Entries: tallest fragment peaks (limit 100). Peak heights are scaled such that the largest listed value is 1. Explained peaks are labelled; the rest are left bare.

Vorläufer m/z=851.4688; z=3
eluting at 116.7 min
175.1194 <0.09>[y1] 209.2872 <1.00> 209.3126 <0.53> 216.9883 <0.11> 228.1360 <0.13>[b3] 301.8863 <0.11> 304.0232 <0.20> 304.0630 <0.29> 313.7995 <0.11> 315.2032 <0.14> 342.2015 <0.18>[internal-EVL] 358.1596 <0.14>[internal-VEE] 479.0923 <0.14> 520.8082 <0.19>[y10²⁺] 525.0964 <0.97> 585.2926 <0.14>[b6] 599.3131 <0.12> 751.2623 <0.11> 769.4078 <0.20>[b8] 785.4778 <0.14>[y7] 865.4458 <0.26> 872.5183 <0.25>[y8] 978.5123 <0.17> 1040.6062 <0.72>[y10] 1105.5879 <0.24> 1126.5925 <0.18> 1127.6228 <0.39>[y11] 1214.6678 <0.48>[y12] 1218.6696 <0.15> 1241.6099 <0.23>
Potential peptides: {"GAVEEVLALSQQISSPASAEALLLR": "90%"}
Modified residues: none | Chemical formula: C111H190N30O38 | Error: -0.5 ppm | Cleavages seen: 9 of 24 | Protein's organism: Toxoplasma gondii | Observed mass: 2551.385 Da | Residues whose order the peaks leave open: G1-V3, E4-V6, L7-A8, L9-I13, P16-A17, A19-L24

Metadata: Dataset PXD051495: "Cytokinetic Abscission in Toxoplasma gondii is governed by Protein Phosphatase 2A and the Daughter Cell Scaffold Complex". Sampled organism(s): Toxoplasma gondii. The study characterizes a predicted protein phosphatase 2A complex (PP2A-2) and Daughter Cell Scaffold proteins needed for cytokinetic abscission in Toxoplasma gondii tachyzoites. Co-immunoprecipitation of epitope-tagged PP2A-A2 (myc) and PP2A-C2 (Ty) from conditional knockdown strains, with the parental DiCre strain as control, was analysed by mass spectrometry to find interacting partners, in one biological replicate; the soluble input fraction was also analysed. Protease for the digest: trypsin. Instrument | Q Exactive HF.